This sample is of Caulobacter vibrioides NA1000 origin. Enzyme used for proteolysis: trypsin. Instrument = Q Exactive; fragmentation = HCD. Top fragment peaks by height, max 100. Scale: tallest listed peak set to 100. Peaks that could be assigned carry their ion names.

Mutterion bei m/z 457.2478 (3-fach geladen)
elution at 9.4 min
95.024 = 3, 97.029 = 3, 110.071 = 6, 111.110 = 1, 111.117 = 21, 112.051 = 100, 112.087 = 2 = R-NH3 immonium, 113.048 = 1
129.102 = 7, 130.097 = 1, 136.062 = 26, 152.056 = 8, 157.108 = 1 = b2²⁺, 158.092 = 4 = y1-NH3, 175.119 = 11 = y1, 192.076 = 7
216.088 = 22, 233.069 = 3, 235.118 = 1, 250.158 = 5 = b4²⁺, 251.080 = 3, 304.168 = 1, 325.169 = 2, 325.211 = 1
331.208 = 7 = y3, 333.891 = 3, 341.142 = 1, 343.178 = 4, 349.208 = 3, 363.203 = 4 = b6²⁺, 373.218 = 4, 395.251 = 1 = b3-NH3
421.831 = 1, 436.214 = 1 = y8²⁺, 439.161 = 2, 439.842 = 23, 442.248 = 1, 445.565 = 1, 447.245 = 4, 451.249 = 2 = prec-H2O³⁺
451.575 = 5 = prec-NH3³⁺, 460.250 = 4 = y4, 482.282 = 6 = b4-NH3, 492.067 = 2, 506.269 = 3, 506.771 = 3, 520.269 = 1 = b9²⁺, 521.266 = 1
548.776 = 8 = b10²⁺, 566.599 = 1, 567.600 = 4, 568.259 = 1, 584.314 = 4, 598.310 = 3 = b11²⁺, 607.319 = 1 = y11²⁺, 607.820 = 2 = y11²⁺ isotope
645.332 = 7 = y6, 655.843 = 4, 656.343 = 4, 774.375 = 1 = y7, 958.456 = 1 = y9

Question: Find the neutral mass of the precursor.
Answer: 1368.722 Da [(m/z − 1.00728) × 3].

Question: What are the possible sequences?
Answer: RRVSPEGQEGVR (0.99)

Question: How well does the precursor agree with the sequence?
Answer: A theoretical m/z of 457.2480 puts the error at -0.5 ppm.

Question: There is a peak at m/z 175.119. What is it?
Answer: The peak at m/z 175.119 comes from y1, that is, the last residue (R), charge 1+.